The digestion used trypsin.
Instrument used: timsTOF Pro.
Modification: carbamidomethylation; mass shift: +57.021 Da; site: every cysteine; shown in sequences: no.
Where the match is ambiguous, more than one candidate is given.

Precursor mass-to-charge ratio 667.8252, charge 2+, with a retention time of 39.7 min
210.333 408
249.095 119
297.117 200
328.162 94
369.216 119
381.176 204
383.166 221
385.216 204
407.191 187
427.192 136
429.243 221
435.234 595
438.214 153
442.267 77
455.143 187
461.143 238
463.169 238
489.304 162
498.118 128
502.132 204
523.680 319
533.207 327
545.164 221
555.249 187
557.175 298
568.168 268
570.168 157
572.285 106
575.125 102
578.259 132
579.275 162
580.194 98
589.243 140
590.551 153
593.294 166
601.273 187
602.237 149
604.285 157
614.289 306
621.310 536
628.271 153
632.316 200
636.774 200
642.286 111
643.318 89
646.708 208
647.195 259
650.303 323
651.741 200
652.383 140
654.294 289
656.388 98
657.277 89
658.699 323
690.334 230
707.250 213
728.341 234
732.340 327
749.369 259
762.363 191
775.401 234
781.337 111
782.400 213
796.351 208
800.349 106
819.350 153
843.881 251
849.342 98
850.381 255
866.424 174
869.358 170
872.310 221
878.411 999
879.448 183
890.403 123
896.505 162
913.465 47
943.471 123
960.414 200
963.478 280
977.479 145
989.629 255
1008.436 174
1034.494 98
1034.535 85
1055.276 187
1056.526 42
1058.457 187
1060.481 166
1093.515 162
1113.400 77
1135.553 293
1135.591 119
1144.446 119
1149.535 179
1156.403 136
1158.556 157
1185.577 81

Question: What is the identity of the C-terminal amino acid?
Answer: The residue is arginine (R).

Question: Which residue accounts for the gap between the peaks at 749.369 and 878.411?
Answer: The gap equals 129.042 and corresponds to glutamate (E), which has a residue mass of 129.043.

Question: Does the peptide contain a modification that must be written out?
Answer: No.

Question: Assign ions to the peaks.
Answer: y3 +PYR = 435.234, y4 +W = 621.310, y5 +Q = 749.369, y6 +E = 878.411, y7 +V = 977.479, y8 +G = 1034.494, y9 +T = 1135.553, y10++ +Q = 632.316, y4-NH3 = 604.285, y5-NH3 = 732.340

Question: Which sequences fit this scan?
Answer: AQTGVEQWPYR [99%]

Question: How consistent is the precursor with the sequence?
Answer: The calculated m/z comes out at 667.8280, for an error of -4.2 ppm.

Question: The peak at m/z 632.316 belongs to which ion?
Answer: The peak at m/z 632.316 comes from y10++, that is, the last 10 residues (QTGVEQWPYR), charge 2+.